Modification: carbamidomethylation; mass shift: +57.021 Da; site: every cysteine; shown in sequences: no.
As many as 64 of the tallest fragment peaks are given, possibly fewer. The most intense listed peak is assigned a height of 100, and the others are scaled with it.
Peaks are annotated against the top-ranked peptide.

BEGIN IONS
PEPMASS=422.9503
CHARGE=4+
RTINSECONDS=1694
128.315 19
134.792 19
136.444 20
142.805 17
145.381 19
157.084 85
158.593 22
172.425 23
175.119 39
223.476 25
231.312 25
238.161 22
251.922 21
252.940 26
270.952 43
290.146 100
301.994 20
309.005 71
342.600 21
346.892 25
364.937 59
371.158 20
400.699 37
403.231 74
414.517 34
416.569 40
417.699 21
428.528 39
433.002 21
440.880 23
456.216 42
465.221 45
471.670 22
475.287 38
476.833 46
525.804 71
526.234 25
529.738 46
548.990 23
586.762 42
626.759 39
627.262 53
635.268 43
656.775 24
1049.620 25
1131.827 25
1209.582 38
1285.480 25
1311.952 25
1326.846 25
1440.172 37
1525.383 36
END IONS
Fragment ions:
175.119	y1
290.146	y2
400.699	b6++
403.231	y3
456.216	b7-H2O++
465.221	b7++
529.738	b8++
586.762	b9++
635.268	b10-NH3++
Peptide: KRQEEEEENNLDR
ID confidence: near certain, 99%
Modifications: none
Precursor mass error: -2.4 ppm
Taxon: Schizosaccharomyces pombe
Precursor neutral mass: 1687.772 Da

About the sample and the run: Organism of origin: Schizosaccharomyces pombe. The study asks which proteins associate with the essential fission yeast G-patch protein Cwf28, to place it within the spliceosome. Native Cwf28-containing complexes were isolated by tandem affinity purification from a TAP-tagged strain and identified by LC-MS/MS. Two biological replicates were each measured in technical duplicate, with no control pulldown. Conditions of this sample: strain: h- cwf28-TAP::KanMX4; genotype: Cwf28 C-terminally TAP-tagged; material: tandem affinity purification eluate from cells; treatment: bait: Cwf28-TAP; medium: YE + 5S, 32 °C; extract: tandem affinity purification, tryptic digest. The protein sample was treated with trypsin for digestion. Spectra were recorded on LTQ Orbitrap Elite using HCD fragmentation.